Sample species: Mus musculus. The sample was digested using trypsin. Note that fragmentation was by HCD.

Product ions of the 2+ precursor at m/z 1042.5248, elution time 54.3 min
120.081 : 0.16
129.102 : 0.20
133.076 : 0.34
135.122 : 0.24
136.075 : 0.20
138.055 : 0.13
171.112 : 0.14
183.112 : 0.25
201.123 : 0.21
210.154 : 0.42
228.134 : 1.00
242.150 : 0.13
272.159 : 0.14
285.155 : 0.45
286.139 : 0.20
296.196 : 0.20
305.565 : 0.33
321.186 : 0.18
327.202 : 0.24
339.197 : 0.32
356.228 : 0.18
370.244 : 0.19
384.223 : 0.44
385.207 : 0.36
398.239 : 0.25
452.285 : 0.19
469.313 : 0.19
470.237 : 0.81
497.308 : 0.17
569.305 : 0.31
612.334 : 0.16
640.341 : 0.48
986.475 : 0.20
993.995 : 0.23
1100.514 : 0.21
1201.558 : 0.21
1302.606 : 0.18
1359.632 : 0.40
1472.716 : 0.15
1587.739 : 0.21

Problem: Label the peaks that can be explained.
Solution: 135.122 (y1-H2O); 171.112 (internal AV); 210.154 (y2); 228.134 (b3); 272.159 (internal LGT); 286.139 (internal GID); 321.186 (y3-H2O); 327.202 (b4); 339.197 (y3); 356.228 (a5); 384.223 (b5); 385.207 (internal VGID); 469.313 (a6); 470.237 (y4); 497.308 (b6); 569.305 (y5); 612.334 (b7); 640.341 (y6); 986.475 (y9); 1100.514 (y10); 1201.558 (y11); 1302.606 (y12); 1359.632 (y13); 1472.716 (y14); 1587.739 (y15)

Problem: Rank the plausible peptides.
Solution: GAVVGIDLGTTNSC[Carbamidomethyl]VAVMEGK[Label:13C(6)] (firm, 99%)